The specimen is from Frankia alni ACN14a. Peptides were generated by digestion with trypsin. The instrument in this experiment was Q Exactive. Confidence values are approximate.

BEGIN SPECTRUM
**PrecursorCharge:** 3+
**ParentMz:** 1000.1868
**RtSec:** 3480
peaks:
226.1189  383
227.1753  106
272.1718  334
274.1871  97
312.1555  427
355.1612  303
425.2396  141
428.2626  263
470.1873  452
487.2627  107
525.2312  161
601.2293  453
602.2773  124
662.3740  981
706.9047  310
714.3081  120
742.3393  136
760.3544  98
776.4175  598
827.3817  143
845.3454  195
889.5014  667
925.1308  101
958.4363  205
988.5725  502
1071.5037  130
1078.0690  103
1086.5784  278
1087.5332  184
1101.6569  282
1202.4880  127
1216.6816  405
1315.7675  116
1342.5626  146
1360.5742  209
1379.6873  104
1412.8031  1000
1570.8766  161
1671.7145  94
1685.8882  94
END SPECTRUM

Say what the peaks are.
272.1718 = y2 +PR | 428.2626 = y4 +GV | 662.3740 = y6 +PH | 776.4175 = y7 +N | 889.5014 = y8 +L | 988.5725 = y9 +V | 1101.6569 = y10 +I | 1216.6816 = y11 +D | 1412.8031 = y13 +PV | 706.9047 = y13++ | 1570.8766 = y15 +GT | 1685.8882 = y16 +D | 1086.5784 = y20++ | 227.1753 = b2 +IL | 1078.0690 = y20-NH3++ | 226.1189 = internal-PQ | 312.1555 = internal-PVD | 355.1612 = internal-PQE | 425.2396 = internal-PVDI | 470.1873 = internal-PQED | 601.2293 = internal-PQEDM

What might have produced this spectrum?
1. ILPQEDMPFLEDGTPVDIVLNPHGVPR | 0.99

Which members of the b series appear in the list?
b2.

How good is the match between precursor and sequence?
m/z (calc) = 1000.1829; error = +3.9 ppm.

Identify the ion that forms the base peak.
You are looking at y13 at m/z 1412.8031, which corresponds to the last 13 residues (PVDIVLNPHGVPR), charge 1+.

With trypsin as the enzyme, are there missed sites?
Zero missed sites.